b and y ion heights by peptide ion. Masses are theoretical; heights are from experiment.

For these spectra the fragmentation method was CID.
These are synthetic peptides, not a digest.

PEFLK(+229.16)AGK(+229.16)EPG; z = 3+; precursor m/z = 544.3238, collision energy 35
1) {173.092, 5} = y2+
2) {227.103, 11} = b2+
3) {302.135, 2} = y3+
4) {330.200, 2} = y4++
5) {358.711, 2} = y5++
6) {374.171, 10} = b3+
7) {394.229, 2} = y6++
8) {422.760, 23} = b5++
9) {458.279, 26} = b6++
10) {487.255, 100} = b4+
11) {572.858, 26} = y7++
12) {629.400, 24} = y8++
13) {659.393, 5} = y4+
14) {665.418, 23} = b8++
15) {702.934, 52} = y9++
16) {716.414, 26} = y5+
17) {729.940, 47} = b9++
18) {767.456, 11} = y10++
19) {787.451, 19} = y6+

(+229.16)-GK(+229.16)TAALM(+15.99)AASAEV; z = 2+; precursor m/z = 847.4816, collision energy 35
1) {500.831, 13} = b6++
2) {574.349, 13} = b7++
3) {609.868, 17} = b8++
4) {644.450, 3} = b2+
5) {645.386, 40} = b9++
6) {688.902, 45} = b10++
7) {724.421, 25} = b11++
8) {745.497, 3} = b3+
9) {788.942, 55} = b12++
10) {807.392, 3} = y8+
11) {816.534, 100} = b4+
12) {887.571, 7} = b5+
13) {1000.656, 7} = b6+
14) {1147.691, 5} = b7+
15) {1218.728, 2} = b8+
16) {1289.765, 3} = b9+

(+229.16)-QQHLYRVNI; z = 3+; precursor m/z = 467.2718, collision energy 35
1) {312.177, 100} = b3++
2) {332.692, 2} = y5++
3) {345.213, 5} = y3+
4) {358.229, 12} = b1+
5) {368.719, 31} = b4++
6) {389.235, 7} = y6++
7) {450.250, 17} = b5++
8) {457.764, 45} = y7++
9) {486.287, 45} = b2+
10) {501.314, 7} = y4+
11) {528.301, 10} = b6++
12) {577.835, 10} = b7++
13) {623.346, 45} = b3+
14) {634.857, 45} = b8++
15) {664.378, 100} = y5+
16) {777.462, 50} = y6+

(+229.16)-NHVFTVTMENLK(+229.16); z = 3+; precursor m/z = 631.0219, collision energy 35
1) {290.674, 3} = b3++
2) {364.208, 5} = b4++
3) {376.276, 57} = y1+
4) {414.732, 11} = b5++
5) {432.247, 3} = y5++
6) {464.266, 13} = b6++
7) {481.272, 5} = b2+
8) {482.770, 4} = y6++
9) {489.360, 21} = y2+
10) {514.790, 27} = b7++
11) {532.305, 2} = y7++
12) {580.340, 17} = b3+
13) {582.828, 1} = y8++
14) {603.403, 37} = y3+
15) {644.831, 44} = b9++
16) {656.363, 2} = y9++
17) {701.853, 63} = b10++
18) {727.409, 6} = b4+
19) {732.445, 29} = y4+
20) {758.395, 100} = b11++
21) {828.457, 5} = b5+
22) {863.486, 12} = y5+
23) {927.525, 9} = b6+
24) {964.534, 10} = y6+
25) {1028.573, 3} = b7+

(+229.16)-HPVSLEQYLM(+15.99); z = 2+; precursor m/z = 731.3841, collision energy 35
1) {279.137, 3} = y2+
2) {367.229, 2} = b1+
3) {442.201, 3} = y3+
4) {510.787, 13} = b7++
5) {563.350, 5} = b3+
6) {570.259, 2} = y4+
7) {592.319, 38} = b8++
8) {648.861, 19} = b9++
9) {650.382, 1} = b4+
10) {699.302, 100} = y5+
11) {763.466, 2} = b5+
12) {892.509, 5} = b6+
13) {899.418, 2} = y7+
14) {1020.568, 7} = b7+
15) {1095.539, 3} = y9+
16) {1183.631, 7} = b8+
17) {1296.715, 3} = b9+

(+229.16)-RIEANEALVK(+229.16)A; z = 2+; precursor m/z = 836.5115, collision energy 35
1) {386.271, 16} = b1+
2) {447.313, 34} = y2+
3) {471.764, 4} = b6++
4) {499.355, 5} = b2+
5) {507.283, 4} = b7++
6) {546.381, 18} = y3+
7) {563.825, 8} = b8++
8) {587.337, 2} = y9++
9) {613.359, 4} = b9++
10) {628.398, 30} = b3+
11) {643.880, 3} = y10++
12) {659.465, 15} = y4+
13) {699.435, 5} = b4+
14) {730.502, 41} = y5+
15) {791.988, 100} = b10++
16) {813.478, 13} = b5+
17) {859.545, 6} = y6+
18) {942.521, 31} = b6+
19) {973.588, 6} = y7+
20) {1013.558, 11} = b7+
21) {1044.625, 37} = y8+
22) {1126.642, 20} = b8+
23) {1173.668, 9} = y9+
24) {1225.710, 30} = b9+
25) {1286.752, 20} = y10+

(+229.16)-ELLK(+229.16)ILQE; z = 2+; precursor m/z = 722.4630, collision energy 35
1) {359.213, 11} = b1+
2) {472.297, 53} = b2+
3) {502.287, 2} = y4+
4) {528.365, 57} = b5++
5) {543.360, 2} = y7++
6) {585.381, 100} = b3+
7) {648.936, 67} = b7++
8) {859.545, 13} = y5+
9) {942.639, 6} = b4+
10) {972.629, 11} = y6+
11) {1055.723, 5} = b5+
12) {1085.713, 13} = y7+
13) {1168.807, 7} = b6+

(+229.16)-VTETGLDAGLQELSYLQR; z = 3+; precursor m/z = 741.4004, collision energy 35
1) {290.166, 6} = y4++
2) {303.178, 17} = y2+
3) {329.239, 8} = b1+
4) {416.262, 47} = y3+
5) {430.286, 8} = b2+
6) {454.745, 14} = y7++
7) {518.775, 11} = y8++
8) {559.329, 8} = b3+
9) {579.325, 58} = y4+
10) {603.828, 6} = y10++
11) {639.346, 14} = y11++
12) {660.377, 11} = b4+
13) {666.357, 69} = y5+
14) {696.859, 14} = y12++
15) {717.398, 25} = b5+
16) {779.441, 100} = y6+
17) {830.482, 6} = b6+
18) {832.436, 11} = y15++
19) {896.957, 6} = y16++
20) {908.484, 25} = y7+
21) {945.509, 11} = b7+
22) {947.481, 6} = y17++
23) {1016.546, 14} = b8+
24) {1036.542, 17} = y8+
25) {1073.568, 19} = b9+
26) {1186.652, 22} = b10+
27) {1314.710, 3} = b11+

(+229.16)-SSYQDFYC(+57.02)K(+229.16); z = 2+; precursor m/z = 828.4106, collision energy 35
1) {317.202, 6} = b1+
2) {376.276, 11} = y1+
3) {404.234, 8} = b2+
4) {536.306, 23} = y2+
5) {567.298, 11} = b3+
6) {695.356, 16} = b4+
7) {699.370, 20} = y3+
8) {810.383, 100} = b5+
9) {846.438, 84} = y4+
10) {957.452, 15} = b6+
11) {961.465, 20} = y5+
12) {1089.524, 13} = y6+
13) {1120.515, 13} = b7+
14) {1252.587, 13} = y7+
15) {1280.546, 8} = b8+
16) {1339.619, 11} = y8+

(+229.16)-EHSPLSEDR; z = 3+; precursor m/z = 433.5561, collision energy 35
1) {175.119, 14} = y1+
2) {248.639, 24} = b2++
3) {253.614, 3} = y4++
4) {290.146, 26} = y2+
5) {292.156, 50} = b3++
6) {310.156, 5} = y5++
7) {340.682, 8} = b4++
8) {358.682, 100} = y6++
9) {359.213, 48} = b1+
10) {397.224, 34} = b5++
11) {402.198, 47} = y7++
12) {419.188, 39} = y3+
13) {440.740, 2} = b6++
14) {496.272, 66} = b2+
15) {505.261, 11} = b7++
16) {506.221, 43} = y4+
17) {562.775, 24} = b8++
18) {583.304, 54} = b3+
19) {619.305, 13} = y5+
20) {680.357, 5} = b4+
21) {716.357, 28} = y6+
22) {803.389, 2} = y7+

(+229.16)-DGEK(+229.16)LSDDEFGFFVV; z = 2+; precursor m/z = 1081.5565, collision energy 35
1) {345.197, 4} = b1+
2) {531.261, 2} = b3+
3) {602.335, 11} = b7++
4) {659.848, 25} = b8++
5) {724.369, 7} = b9++
6) {797.904, 10} = b10++
7) {826.414, 21} = b11++
8) {888.519, 2} = b4+
9) {899.949, 64} = b12++
10) {959.451, 20} = y8+
11) {973.483, 100} = b13++
12) {1001.603, 3} = b5+
13) {1023.017, 46} = b14++
14) {1203.662, 8} = b7+
15) {1318.689, 8} = b8+
16) {1447.732, 2} = b9+
17) {1594.800, 2} = b10+
18) {1798.890, 1} = b12+
19) {1817.916, 3} = y14+